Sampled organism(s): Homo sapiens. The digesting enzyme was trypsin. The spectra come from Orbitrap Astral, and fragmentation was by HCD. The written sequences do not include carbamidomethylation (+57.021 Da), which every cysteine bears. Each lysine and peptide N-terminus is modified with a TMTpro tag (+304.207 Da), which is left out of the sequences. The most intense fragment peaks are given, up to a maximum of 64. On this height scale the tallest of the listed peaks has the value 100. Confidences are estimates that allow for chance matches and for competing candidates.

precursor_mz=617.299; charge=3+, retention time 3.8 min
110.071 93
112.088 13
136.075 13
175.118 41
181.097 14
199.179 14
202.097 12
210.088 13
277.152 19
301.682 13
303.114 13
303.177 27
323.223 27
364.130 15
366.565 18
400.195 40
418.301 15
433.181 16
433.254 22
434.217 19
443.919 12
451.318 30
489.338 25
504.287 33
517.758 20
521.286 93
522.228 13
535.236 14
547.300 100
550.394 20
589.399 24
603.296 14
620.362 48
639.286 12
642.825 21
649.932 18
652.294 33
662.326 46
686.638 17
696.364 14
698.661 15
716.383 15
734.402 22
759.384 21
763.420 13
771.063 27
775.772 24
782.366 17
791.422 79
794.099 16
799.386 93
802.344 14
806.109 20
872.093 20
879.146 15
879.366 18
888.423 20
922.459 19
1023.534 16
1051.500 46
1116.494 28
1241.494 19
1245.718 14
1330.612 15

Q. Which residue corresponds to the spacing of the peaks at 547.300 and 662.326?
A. Measured gap 115.026 versus residue mass 115.027: a match to aspartate (D).

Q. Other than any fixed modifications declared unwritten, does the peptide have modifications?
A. Negative.

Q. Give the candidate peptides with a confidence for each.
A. SEVNGMEHDLMQR 99%

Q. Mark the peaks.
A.
| m/z | ion |
|---|---|
| 175.12 | y1 |
| 303.18 | y2 |
| 434.22 | y3 |
| 547.30 | y4 |
| 662.33 | y5 |
| 799.39 | y6 |
| 400.20 | y6++ |
| 1116.49 | y9 |
| 521.29 | b2 |
| 620.36 | b3 |
| 734.40 | b4 |
| 791.42 | b5 |
| 922.46 | b6 |
| 1051.50 | b7 |
| 652.29 | b9++ |
| 782.37 | y6-NH3 |
| 716.38 | b4-H2O |
| 763.42 | a5 |
| 110.07 | imm(H) |
| 112.09 | imm(R-NH3) |

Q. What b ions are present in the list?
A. b2, b3, b4, b5, b6, b7 and b9.

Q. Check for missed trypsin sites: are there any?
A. Count: 0.